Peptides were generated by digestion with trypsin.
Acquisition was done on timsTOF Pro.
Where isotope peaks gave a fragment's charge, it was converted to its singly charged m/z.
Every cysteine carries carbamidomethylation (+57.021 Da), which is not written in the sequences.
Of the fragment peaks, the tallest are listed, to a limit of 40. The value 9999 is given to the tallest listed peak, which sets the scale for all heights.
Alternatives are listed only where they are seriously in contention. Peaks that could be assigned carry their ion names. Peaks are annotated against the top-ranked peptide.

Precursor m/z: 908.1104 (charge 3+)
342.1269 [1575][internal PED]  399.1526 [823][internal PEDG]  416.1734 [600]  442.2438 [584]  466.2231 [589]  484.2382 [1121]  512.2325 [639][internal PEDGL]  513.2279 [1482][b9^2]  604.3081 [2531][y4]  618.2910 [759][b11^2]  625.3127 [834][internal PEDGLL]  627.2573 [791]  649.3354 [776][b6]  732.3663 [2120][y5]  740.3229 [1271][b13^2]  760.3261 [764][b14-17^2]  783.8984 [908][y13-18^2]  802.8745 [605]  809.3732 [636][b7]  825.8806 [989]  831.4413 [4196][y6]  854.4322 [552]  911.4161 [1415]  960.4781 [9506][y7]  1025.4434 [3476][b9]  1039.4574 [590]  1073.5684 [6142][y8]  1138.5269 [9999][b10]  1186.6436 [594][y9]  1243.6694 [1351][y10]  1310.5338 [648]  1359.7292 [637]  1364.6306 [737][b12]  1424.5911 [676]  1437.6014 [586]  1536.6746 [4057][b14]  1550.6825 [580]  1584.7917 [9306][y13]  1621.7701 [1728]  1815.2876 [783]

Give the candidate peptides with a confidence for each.
VQNAVHCTDLPEDGLLEVQYFFK, almost certain

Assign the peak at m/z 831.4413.
m/z 831.4413, ion y6, the last 6 residues (VQYFFK), charge 1+.

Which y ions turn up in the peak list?
y4, y5, y6, y7, y8, y9, y10 and y13.

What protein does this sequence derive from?
Nucleoside diphosphate kinase homolog 7 (Nme7, Q9QXL8), residues 369 to 391.

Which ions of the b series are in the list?
b6, b7, b9, b10, b11, b12, b13 and b14.